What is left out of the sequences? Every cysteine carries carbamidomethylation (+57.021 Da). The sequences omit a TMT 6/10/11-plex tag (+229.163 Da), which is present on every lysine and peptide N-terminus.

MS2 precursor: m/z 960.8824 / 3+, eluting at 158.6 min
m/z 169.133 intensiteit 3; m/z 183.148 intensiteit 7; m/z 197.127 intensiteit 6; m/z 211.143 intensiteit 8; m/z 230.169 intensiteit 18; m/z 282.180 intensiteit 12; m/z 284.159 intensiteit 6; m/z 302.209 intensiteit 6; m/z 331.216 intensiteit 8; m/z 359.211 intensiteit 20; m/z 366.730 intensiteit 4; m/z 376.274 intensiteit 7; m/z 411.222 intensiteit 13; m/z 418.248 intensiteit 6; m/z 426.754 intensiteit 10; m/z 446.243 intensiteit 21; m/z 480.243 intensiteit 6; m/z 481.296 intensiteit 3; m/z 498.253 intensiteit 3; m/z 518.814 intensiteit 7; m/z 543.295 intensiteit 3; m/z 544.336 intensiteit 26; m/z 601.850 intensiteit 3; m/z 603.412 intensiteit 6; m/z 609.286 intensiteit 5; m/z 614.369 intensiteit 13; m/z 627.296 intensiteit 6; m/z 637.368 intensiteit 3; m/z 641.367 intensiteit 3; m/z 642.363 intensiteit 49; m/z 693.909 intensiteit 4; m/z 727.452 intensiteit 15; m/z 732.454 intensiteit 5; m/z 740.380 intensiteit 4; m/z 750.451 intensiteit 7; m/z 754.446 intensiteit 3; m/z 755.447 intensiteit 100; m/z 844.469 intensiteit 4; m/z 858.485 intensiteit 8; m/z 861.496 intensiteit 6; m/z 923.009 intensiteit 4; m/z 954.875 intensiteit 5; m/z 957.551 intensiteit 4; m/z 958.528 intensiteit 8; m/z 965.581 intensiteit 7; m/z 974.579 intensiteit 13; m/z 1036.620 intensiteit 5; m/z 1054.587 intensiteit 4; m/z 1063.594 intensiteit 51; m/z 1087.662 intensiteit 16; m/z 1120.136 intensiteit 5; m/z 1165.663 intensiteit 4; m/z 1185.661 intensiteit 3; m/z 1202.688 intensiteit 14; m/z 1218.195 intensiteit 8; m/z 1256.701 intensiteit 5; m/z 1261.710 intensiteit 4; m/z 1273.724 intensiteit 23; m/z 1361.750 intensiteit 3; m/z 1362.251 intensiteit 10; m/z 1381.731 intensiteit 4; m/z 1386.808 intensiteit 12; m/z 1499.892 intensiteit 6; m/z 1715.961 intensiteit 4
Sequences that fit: {"ESPVIPLAESELLADILEEARK": 0.99}
Modifications: only the fixed ones | Theoretical neutral mass: 2879.6261 Da | Error: -0.3 ppm | Intensity explained: 92% | Protein's organism: Felis catus | Measured neutral mass: 2879.625 Da
Interpreted peaks:
m/z 169.133 intensiteit 3 internal-PV-CO; m/z 183.148 intensiteit 7 internal-IP-CO; m/z 197.127 intensiteit 6 internal-PV; m/z 211.143 intensiteit 8 internal-IP; m/z 230.169 intensiteit 18 tag ion; m/z 282.180 intensiteit 12 internal-PLA; m/z 284.159 intensiteit 6 internal-SPV; m/z 302.209 intensiteit 6 y_3++; m/z 331.216 intensiteit 8 a_1+; m/z 359.211 intensiteit 20 b_1+; m/z 366.730 intensiteit 4 y_4++; m/z 376.274 intensiteit 7 y_1+; m/z 411.222 intensiteit 13 internal-PLAE; m/z 418.248 intensiteit 6 a_2+; m/z 426.754 intensiteit 10 unknown; m/z 446.243 intensiteit 21 b_2+; m/z 480.243 intensiteit 6 unknown; m/z 481.296 intensiteit 3 unknown; m/z 498.253 intensiteit 3 internal-PLAES; m/z 518.814 intensiteit 7 unknown; m/z 543.295 intensiteit 3 b_3+; m/z 544.336 intensiteit 26 y_7++; m/z 601.850 intensiteit 3 y_8++; m/z 603.412 intensiteit 6 y_3+; m/z 609.286 intensiteit 5 unknown; m/z 614.369 intensiteit 13 a_4+; m/z 627.296 intensiteit 6 internal-PLAESE; m/z 637.368 intensiteit 3 y_9++; m/z 641.367 intensiteit 3 unknown; m/z 642.363 intensiteit 49 b_4+; m/z 693.909 intensiteit 4 y_10++; m/z 727.452 intensiteit 15 a_5+; m/z 732.454 intensiteit 5 y_4+; m/z 740.380 intensiteit 4 unknown; m/z 750.451 intensiteit 7 y_11++; m/z 754.446 intensiteit 3 unknown; m/z 755.447 intensiteit 100 b_5+; m/z 844.469 intensiteit 4 y_5-NH3+; m/z 858.485 intensiteit 8 y_13++; m/z 861.496 intensiteit 6 y_5+; m/z 923.009 intensiteit 4 y_14++; m/z 954.875 intensiteit 5 precursor-H2O+++; m/z 957.551 intensiteit 4 y_6-NH3+; m/z 958.528 intensiteit 8 y_15++; m/z 965.581 intensiteit 7 b_7+; m/z 974.579 intensiteit 13 y_6+; m/z 1036.620 intensiteit 5 b_8+; m/z 1054.587 intensiteit 4 y_17-H2O++; m/z 1063.594 intensiteit 51 y_17++; m/z 1087.662 intensiteit 16 y_7+; m/z 1120.136 intensiteit 5 y_18++; m/z 1165.663 intensiteit 4 b_9+; m/z 1185.661 intensiteit 3 y_8-NH3+; m/z 1202.688 intensiteit 14 y_8+; m/z 1218.195 intensiteit 8 y_20++; m/z 1256.701 intensiteit 5 y_9-NH3+; m/z 1261.710 intensiteit 4 y_21++; m/z 1273.724 intensiteit 23 y_9+; m/z 1361.750 intensiteit 3 unknown; m/z 1362.251 intensiteit 10 unknown; m/z 1381.731 intensiteit 4 b_11+; m/z 1386.808 intensiteit 12 y_10+; m/z 1499.892 intensiteit 6 y_11+; m/z 1715.961 intensiteit 4 y_13+

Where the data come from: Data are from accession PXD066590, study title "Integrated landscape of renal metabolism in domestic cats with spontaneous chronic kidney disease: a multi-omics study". In terms of species, the sample is from Felis catus. Experimental condition: material: kidney cortex. Enzymatic digestion was performed using trypsin. Recorded on Orbitrap Fusion Lumos.